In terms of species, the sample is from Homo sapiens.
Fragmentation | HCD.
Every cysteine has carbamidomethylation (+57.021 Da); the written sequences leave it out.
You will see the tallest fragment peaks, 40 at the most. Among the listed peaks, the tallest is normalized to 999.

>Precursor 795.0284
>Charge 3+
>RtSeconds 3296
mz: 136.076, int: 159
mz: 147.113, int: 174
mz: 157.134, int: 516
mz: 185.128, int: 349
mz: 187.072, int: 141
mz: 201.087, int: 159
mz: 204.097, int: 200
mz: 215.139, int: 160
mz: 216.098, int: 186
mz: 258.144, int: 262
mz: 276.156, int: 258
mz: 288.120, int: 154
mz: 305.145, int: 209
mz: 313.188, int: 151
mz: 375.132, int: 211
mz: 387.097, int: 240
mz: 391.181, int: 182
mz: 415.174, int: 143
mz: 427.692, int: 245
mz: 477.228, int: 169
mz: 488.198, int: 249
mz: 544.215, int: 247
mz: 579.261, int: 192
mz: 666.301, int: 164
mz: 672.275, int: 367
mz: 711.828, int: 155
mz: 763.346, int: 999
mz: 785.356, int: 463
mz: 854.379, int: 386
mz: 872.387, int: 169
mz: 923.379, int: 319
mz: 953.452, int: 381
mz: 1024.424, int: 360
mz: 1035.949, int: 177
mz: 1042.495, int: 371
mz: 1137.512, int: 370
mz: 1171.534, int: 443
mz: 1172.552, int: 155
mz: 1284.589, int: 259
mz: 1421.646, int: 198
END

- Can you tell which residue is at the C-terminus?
  The residue is lysine (K).

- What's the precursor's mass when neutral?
  Mass (neutral) 2382.063 Da, computed as (m/z − 1.00728) × 3.

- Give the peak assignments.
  {"y1": 147.113, "a2": 157.134, "b2": 185.128, "internal-LT": 215.139, "y2-H2O": 258.144, "y2": 276.156, "b3": 313.188, "internal-CDV": 375.132, "y3": 391.181, "internal-PSSTD": 488.198, "y5": 579.261, "y6": 666.301, "y7": 763.346, "y8": 923.379, "y9": 1024.424, "y17 2+": 1035.949, "y10": 1137.512, "y11": 1284.589, "y12": 1421.646}

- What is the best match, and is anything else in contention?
  LAQCDVFQHFLTCPSSTDEK
Reliability: 99%

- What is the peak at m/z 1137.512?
  What appears at m/z 1137.512 is y10, namely the last 10 residues (LTCPSSTDEK), charge 1+.